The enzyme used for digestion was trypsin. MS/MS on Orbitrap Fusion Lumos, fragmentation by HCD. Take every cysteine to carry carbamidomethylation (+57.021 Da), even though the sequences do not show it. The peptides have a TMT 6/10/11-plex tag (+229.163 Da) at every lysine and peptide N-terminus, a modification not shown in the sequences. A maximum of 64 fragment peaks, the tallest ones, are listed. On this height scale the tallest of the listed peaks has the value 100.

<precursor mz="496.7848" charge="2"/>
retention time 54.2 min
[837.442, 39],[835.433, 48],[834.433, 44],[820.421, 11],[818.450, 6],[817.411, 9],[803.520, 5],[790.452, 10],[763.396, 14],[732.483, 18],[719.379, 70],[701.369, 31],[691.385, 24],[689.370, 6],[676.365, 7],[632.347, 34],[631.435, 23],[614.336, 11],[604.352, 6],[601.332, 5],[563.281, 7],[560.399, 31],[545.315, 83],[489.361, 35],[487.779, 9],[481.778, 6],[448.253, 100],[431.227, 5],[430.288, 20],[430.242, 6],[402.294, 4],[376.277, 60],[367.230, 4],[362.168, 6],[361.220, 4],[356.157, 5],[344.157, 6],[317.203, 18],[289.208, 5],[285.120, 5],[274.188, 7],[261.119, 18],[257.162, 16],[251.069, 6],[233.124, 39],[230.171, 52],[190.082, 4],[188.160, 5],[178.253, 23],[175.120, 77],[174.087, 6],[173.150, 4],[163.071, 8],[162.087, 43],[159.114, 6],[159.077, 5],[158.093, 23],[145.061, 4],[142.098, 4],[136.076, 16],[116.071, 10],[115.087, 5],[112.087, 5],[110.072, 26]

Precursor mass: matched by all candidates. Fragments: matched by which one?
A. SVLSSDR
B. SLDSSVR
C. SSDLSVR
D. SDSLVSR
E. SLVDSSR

Answer B: SLDSSVR.

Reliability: very high
Explained peaks: 112.09 -> imm. R-NH3, 158.09 -> y1-NH3, 175.12 -> y1, 230.17 -> cleaved tag, 257.16 -> y2-NH3, 274.19 -> y2, 289.21 -> a1, 317.20 -> b1, 361.22 -> y3, 402.29 -> a2, 430.24 -> y4-H2O, 430.29 -> b2, 431.23 -> y4-NH3, 448.25 -> y4, 487.78 -> precursor-H2O 2+, 545.32 -> b3, 563.28 -> y5, 604.35 -> a4, 614.34 -> b4-H2O, 632.35 -> b4, 676.37 -> y6, 691.39 -> a5, 701.37 -> b5-H2O, 719.38 -> b5, 790.45 -> a6, 818.45 -> b6